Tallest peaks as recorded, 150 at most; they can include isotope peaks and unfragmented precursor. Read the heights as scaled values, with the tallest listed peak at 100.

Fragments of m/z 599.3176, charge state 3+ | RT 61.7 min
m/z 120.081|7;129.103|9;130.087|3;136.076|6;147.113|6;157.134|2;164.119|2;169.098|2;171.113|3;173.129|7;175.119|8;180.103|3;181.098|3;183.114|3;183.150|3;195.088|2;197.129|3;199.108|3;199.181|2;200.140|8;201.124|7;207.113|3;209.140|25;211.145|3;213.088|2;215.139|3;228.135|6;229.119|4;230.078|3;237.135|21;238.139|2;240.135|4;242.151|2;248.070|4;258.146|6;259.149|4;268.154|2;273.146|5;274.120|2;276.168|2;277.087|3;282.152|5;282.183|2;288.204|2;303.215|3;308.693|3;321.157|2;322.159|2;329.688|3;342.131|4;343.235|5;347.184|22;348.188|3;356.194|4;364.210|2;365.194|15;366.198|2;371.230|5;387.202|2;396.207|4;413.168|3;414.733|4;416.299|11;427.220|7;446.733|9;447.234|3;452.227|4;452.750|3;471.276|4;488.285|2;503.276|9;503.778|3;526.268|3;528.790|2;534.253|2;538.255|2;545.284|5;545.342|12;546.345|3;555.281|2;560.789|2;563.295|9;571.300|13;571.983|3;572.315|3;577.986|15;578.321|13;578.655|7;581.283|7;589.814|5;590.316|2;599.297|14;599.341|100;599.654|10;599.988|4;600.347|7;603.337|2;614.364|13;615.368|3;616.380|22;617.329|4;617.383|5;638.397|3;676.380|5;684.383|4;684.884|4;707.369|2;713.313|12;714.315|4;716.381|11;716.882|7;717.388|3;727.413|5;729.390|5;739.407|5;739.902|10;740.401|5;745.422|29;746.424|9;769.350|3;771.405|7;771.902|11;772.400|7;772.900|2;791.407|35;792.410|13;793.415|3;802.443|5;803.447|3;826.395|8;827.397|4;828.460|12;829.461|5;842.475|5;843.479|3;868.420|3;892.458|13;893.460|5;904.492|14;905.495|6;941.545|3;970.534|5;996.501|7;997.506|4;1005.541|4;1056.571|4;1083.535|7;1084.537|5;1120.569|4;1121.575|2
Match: HVQPTLDLM(ox)EAELRK
Assignment confidence: 0.99
Modified residues: oxidation on M9
Molecular formula: C77H130N22O25S
Theoretical neutral mass: 1794.9298 Da
Error: +0.6 ppm
Intensity explained: 57%
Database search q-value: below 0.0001
Precursor neutral mass: 1794.931 Da
Identified fragments: y1 (147.11), y2 (303.22), y3 (416.30), y4 (545.34), y5 (616.38), y5^2 (308.69), y6 (745.42), y7 (892.46), y7^2 (446.73), y8 (1005.54), y8^2 (503.28), y9 (1120.57), y9^2 (560.79), y10^2 (617.33), y12^2 (716.38), b2 (237.14), b3 (365.19), b5 (563.30), b5^2 (282.15), b6 (676.38), b7 (791.41), b7^2 (396.21), b8 (904.49), b8^2 (452.75), b9^2 (526.27), y1-18 (129.10), y1-17 (130.09), y3-17^2 (200.14), y6-18 (727.41), y6-18^2 (364.21), y7-64 (828.46), y7-64^2 (414.73), y8-64 (941.55), y8-64^2 (471.28), y9-64 (1056.57), y9-64^2 (528.79), y12-64^2 (684.38), y12-18^2 (707.37), y13-18^2 (771.41), y13-17^2 (771.90), b3-18 (347.18), b5-18 (545.28), b5-18^2 (273.15), b6-18^2 (329.69), b7-18^2 (387.20), a2 (209.14), p-64^3 (577.99), int(PT-28) (171.11), int(PT-18) (181.10), int(TL-18) (197.13), int(PT) (199.11), int(LD-28) (201.12), int(TL) (215.14), int(VQ) (228.14), int(LD) (229.12), int(M(ox)E) (277.09), int(PTLD) (427.22), b2 M+1 (238.14), b3-18 M+1 (348.19), b3 M+1 (366.20), y7^2 M+1 (447.23), y8^2 M+1 (503.78), y4 M+1 (546.35), p-64^3 M+1 (578.32), p-64^3 M+2 (578.66), y5 M+1 (617.38), y12-64^2 M+1 (684.88), y12^2 M+1 (716.88), y12^2 M+2 (717.39), y6 M+1 (746.42), y13-17^2 M+1 (772.40), y13-17^2 M+2 (772.90), b7 M+1 (792.41), b7 M+2 (793.42), y7-64 M+1 (829.46), y7 M+1 (893.46), b8 M+1 (905.50), y9 M+1 (1121.58)

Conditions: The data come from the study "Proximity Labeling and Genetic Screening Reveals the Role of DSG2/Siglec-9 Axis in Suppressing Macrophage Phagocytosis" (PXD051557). Taxonomy: Homo sapiens. Sample details: strain: A375 melanoma cell line; material: cells; extract: streptavidin enrichment of biotinylated proteins. Cleavage enzyme: trypsin. Instrument = Q Exactive; fragmentation = HCD.